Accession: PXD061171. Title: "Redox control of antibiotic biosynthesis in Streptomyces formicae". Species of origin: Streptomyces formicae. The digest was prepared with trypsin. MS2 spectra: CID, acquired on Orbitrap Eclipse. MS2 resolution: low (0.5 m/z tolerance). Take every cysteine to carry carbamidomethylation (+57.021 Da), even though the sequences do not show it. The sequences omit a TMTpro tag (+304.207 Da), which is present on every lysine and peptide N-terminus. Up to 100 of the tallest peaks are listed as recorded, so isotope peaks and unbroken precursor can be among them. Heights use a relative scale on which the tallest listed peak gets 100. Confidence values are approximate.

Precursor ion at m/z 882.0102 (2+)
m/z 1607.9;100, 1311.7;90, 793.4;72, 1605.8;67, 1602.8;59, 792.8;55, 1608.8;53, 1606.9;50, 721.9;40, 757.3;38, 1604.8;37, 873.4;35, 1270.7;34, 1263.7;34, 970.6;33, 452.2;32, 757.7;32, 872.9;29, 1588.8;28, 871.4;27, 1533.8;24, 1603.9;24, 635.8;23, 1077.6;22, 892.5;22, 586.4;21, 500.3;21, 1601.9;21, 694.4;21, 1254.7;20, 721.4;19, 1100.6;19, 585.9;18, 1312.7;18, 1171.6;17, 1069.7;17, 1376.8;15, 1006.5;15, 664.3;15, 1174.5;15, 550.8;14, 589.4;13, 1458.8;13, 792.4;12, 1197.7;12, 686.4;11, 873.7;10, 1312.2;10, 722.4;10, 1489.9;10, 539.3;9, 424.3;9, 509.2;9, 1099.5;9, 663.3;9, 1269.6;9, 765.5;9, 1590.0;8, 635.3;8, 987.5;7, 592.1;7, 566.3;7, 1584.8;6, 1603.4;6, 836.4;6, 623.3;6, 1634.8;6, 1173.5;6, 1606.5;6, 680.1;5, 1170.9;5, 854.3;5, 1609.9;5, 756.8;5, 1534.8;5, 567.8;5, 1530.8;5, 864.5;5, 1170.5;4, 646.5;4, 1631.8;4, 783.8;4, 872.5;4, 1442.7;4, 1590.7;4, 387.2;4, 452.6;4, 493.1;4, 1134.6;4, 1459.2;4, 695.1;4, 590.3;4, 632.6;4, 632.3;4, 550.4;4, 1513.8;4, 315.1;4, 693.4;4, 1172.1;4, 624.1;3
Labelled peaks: 387.2 -> y3, 424.3 -> a1, 452.2 -> b1, 500.3 -> y4, 509.2 -> b2, 566.3 -> b3, 686.4 -> y6, 694.4 -> b4, 757.3 -> y7, 765.5 -> a5, 793.4 -> b5, 864.5 -> a6, 871.4 -> y8, 872.5 -> y8 iso1, 873.4 -> p-H2O²⁺, 892.5 -> b6, 970.6 -> y9, 1006.5 -> b7, 1069.7 -> y10, 1077.6 -> b8, 1134.6 -> b9, 1197.7 -> y11, 1254.7 -> y12, 1263.7 -> b10, 1311.7 -> y13, 1376.8 -> b11, 1489.9 -> b12, 1588.8 -> b13, 1590.0 -> b13 iso1
Proposed sequence: FGGQVVNAGEILVR
How sure: 99%
Molecular formula: C73[13C]7H132N20[15N]2O22
Calculated monoisotopic mass: 1762.0062 Da
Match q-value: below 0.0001
From protein: Large ribosomal subunit protein bL27 (rpmA, A0A291Q7G5)
Protein's organism: Streptomyces formicae